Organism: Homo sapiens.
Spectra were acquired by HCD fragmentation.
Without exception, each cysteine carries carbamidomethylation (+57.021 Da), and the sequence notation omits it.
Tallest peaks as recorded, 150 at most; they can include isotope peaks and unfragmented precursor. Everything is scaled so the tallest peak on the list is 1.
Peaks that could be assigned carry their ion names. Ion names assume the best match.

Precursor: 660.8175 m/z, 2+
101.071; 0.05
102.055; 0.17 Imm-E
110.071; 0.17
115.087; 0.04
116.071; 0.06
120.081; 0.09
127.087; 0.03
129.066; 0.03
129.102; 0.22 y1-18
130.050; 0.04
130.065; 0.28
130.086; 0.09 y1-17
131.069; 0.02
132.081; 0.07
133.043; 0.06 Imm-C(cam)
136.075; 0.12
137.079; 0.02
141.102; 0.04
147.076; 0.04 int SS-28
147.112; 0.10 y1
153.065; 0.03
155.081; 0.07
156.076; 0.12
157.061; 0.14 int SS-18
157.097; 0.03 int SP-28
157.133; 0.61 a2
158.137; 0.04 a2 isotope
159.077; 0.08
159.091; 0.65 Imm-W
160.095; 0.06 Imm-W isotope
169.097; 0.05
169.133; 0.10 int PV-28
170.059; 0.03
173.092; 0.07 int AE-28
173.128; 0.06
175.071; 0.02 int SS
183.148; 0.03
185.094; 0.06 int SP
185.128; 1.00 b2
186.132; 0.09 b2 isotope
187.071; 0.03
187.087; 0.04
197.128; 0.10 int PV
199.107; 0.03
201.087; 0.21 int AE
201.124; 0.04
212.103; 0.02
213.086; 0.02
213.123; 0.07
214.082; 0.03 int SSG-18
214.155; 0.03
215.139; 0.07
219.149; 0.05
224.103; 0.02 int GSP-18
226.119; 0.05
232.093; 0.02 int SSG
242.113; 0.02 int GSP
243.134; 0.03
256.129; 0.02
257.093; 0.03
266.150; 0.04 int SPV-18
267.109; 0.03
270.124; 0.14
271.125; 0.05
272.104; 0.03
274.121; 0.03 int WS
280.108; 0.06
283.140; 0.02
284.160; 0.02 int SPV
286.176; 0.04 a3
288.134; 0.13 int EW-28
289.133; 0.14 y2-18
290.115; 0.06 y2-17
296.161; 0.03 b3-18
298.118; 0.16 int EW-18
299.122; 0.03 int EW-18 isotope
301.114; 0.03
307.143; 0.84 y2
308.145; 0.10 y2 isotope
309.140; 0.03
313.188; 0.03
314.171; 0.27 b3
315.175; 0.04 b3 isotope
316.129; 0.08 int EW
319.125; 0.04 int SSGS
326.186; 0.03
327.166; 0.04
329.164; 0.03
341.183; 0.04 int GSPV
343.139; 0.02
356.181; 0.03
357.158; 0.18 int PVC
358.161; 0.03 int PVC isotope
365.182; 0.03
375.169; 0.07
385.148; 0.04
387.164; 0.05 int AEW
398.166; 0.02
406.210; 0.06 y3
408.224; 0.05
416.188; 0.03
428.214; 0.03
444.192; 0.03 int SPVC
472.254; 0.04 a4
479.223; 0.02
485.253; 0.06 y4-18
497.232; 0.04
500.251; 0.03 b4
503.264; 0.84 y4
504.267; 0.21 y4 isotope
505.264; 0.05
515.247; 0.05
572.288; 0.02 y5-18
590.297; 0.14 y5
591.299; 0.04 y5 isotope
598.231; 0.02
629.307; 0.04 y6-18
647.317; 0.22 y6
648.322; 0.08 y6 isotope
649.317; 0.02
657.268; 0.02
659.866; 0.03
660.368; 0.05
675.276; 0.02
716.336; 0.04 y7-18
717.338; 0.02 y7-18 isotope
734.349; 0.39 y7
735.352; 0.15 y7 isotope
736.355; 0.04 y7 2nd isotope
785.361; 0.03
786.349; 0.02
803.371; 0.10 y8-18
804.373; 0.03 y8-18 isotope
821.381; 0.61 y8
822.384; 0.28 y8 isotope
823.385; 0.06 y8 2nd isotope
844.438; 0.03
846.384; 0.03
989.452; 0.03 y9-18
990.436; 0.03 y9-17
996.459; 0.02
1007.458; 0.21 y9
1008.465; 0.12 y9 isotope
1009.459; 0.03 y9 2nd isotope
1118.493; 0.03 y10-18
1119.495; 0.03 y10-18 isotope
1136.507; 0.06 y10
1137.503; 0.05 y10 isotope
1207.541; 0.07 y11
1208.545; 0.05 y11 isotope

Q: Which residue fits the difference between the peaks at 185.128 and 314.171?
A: Observed 129.043, residue mass 129.043, matched to glutamate (E).

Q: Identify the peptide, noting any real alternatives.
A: IAEWSSGSPVCK - very strong

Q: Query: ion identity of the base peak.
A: At m/z 185.128: b2, corresponding to the first 2 residues (IA), charge 1+.

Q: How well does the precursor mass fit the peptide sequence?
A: Calc. m/z 660.8163, error +1.9 ppm.

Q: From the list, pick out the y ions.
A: y1, y2, y3, y4, y5, y6, y7, y8, y9, y10 and y11.

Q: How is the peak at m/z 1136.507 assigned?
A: The peak at m/z 1136.507 comes from y10, that is, the last 10 residues (EWSSGSPVCK), charge 1+.